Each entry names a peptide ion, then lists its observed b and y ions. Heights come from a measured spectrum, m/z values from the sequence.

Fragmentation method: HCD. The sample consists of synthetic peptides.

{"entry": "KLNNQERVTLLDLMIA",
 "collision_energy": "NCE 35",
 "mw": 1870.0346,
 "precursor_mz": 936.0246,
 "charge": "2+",
 "productMz": [203.139, 242.186, 334.180, 356.229, 470.272, 491.775, 542.299, 598.331, 598.841, 655.383, 712.896, 727.373, 769.438, 788.459, 815.435, 834.959, 883.474, 891.501, 982.543, 1083.591, 1196.675, 1309.759, 1424.786, 1537.870],
 "I": [84, 23, 14, 12, 7, 12, 57, 5, 108, 109, 999, 9, 500, 30, 6, 197, 15, 52, 12, 21, 18, 16, 37, 6],
 "ann": ["y2", "b2", "y3", "b3", "b4", "b8^2", "b9^2", "b5", "b10^2", "b11^2", "b12^2", "b6", "b13^2", "y7", "y14^2", "b14^2", "b7", "b15^2", "b8", "b9", "b10", "b11", "b12", "b13"]}

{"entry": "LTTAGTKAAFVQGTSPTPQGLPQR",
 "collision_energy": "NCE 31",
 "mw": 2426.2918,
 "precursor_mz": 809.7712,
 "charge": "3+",
 "productMz": [175.119, 215.139, 398.227, 400.230, 497.277, 540.793, 570.336, 623.843, 698.394, 795.447, 815.462, 896.495, 962.531, 992.534, 993.548, 1061.599, 1080.580, 1181.627, 1189.658, 1238.649, 1366.707],
 "I": [69, 103, 520, 538, 158, 127, 135, 56, 56, 618, 79, 88, 166, 47, 999, 133, 242, 88, 66, 203, 47],
 "ann": ["y1", "b2", "y7^2", "y3", "y9^2", "y10^2", "y5", "b13^2", "y6", "y7", "b9", "y8", "b10", "y19^2", "y9", "b11", "y10", "y11", "b12", "y12", "y13"]}

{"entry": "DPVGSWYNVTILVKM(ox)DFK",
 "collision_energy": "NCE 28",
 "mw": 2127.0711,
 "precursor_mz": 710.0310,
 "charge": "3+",
 "productMz": [147.113, 213.087, 294.181, 312.155, 369.177, 409.208, 456.209, 555.815, 556.244, 605.349, 642.288, 662.371, 684.339, 743.902, 783.407, 805.352, 836.942, 860.442, 880.458, 896.491, 908.969, 917.956, 919.394, 958.503, 1007.029, 1009.575, 1018.463, 1110.623, 1209.691, 1323.734, 1486.797],
 "I": [57, 288, 217, 231, 86, 14, 68, 28, 51, 17, 46, 77, 102, 238, 102, 18, 185, 23, 220, 134, 999, 29, 41, 285, 14, 71, 35, 153, 31, 45, 23],
 "ann": ["y1", "b2", "y2", "b3", "b4", "y3", "b5", "y9^2", "y4", "y10^2", "b6", "y11^2", "y5", "y12^2", "y6", "b7", "y13^2", "b15^2", "y14^2", "y7", "y15^2", "b16^2", "b8", "y16^2", "y17^2", "y8", "b9", "y9", "y10", "y11", "y12"]}

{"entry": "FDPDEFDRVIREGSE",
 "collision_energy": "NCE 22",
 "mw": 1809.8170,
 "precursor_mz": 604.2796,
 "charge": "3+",
 "productMz": [148.060, 263.103, 360.155, 473.259, 475.182, 511.714, 530.773, 561.249, 577.258, 617.791, 668.828, 690.342, 726.342, 774.868, 832.382, 832.389, 945.511],
 "I": [10, 368, 1, 8, 1, 1, 5, 2, 2, 1, 29, 3, 36, 999, 75, 75, 1],
 "ann": ["y1", "b2", "b3", "y8^2", "b4", "b8^2", "y9^2", "b9^2", "y5", "b10^2", "y11^2", "y6", "y12^2", "y13^2", "y14^2", "b14^2", "y8"]}

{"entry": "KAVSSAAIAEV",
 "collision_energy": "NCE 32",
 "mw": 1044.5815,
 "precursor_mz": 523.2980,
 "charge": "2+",
 "productMz": [118.086, 200.139, 247.129, 299.208, 308.177, 318.166, 364.719, 386.240, 400.237, 473.272, 544.309, 615.346, 728.430, 799.467, 928.510],
 "I": [316, 16, 89, 79, 53, 52, 33, 60, 28, 37, 154, 999, 741, 459, 170],
 "ann": ["y1", "b2", "y2", "b3", "b7^2", "y3", "b8^2", "b4", "b9^2", "b5", "b6", "b7", "b8", "b9", "b10"]}

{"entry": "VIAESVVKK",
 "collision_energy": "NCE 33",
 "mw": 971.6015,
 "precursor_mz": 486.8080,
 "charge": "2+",
 "productMz": [147.113, 213.160, 275.208, 280.692, 284.197, 345.213, 374.276, 380.732, 437.274, 473.345, 500.271, 560.377, 599.340, 689.419, 760.456, 873.540],
 "I": [36, 238, 134, 5, 33, 7, 82, 36, 83, 18, 12, 130, 9, 140, 999, 119],
 "ann": ["y1", "b2", "y2", "y5^2", "b3", "y6^2", "y3", "y7^2", "y8^2", "y4", "b5", "y5", "b6", "y6", "y7", "y8"]}

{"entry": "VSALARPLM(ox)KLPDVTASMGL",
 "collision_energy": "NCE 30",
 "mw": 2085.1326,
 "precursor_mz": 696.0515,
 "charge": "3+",
 "productMz": [132.102, 187.108, 189.123, 258.145, 320.164, 407.196, 442.266, 598.367, 598.863, 678.349, 696.367, 704.903, 754.437, 804.961, 808.504, 840.479, 858.463, 883.995, 890.429, 915.005, 949.516, 950.523, 955.539, 978.026, 994.039, 1083.634, 1196.718],
 "I": [530, 242, 999, 125, 173, 52, 26, 316, 50, 42, 516, 101, 90, 77, 112, 100, 93, 167, 45, 49, 68, 99, 170, 57, 87, 39, 99],
 "ann": ["y1", "b2", "y2", "b3", "y3", "y4", "b5", "b6", "b11^2", "y7", "y13^2", "b13^2", "b14^2", "b15^2", "b8", "b16^2", "y16^2", "b17^2", "y9", "y17^2", "b18^2", "y18^2", "b9", "b19^2", "y19^2", "b10", "b11"]}

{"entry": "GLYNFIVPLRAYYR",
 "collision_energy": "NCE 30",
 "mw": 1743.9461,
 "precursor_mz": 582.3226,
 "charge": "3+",
 "productMz": [171.113, 175.119, 334.176, 448.219, 469.764, 519.298, 575.840, 649.374, 706.396, 787.928],
 "I": [141, 145, 72, 35, 307, 531, 880, 824, 999, 782],
 "ann": ["b2", "y1", "b3", "b4", "y7^2", "y8^2", "y9^2", "y10^2", "y11^2", "y12^2"]}

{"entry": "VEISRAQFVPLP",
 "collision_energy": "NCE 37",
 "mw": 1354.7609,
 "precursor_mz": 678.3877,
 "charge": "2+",
 "productMz": [116.071, 229.118, 229.155, 326.207, 342.202, 392.719, 425.276, 466.253, 585.336, 656.373, 784.431, 931.500, 1014.573, 1030.568, 1127.621, 1127.657, 1240.705],
 "I": [999, 204, 132, 211, 34, 119, 25, 94, 88, 60, 311, 828, 30, 841, 69, 69, 165],
 "ann": ["y1", "b2", "y2", "y3", "b3", "b7^2", "y4", "b8^2", "b5", "b6", "b7", "b8", "y9", "b9", "b10", "y10", "b11"]}

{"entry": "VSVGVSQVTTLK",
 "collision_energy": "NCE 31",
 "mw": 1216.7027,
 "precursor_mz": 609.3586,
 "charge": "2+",
 "productMz": [147.113, 187.108, 260.197, 286.176, 343.198, 361.245, 388.729, 438.263, 442.266, 462.292, 466.774, 516.308, 529.298, 561.361, 657.357, 689.419, 776.451, 875.520, 932.541, 1031.609, 1118.642],
 "I": [187, 483, 85, 26, 288, 117, 25, 43, 30, 218, 17, 143, 21, 113, 26, 106, 856, 221, 999, 266, 148],
 "ann": ["y1", "b2", "y2", "b3", "b4", "y3", "y7^2", "y8^2", "b5", "y4", "y9^2", "y10^2", "b6", "y5", "b7", "y6", "y7", "y8", "y9", "y10", "y11"]}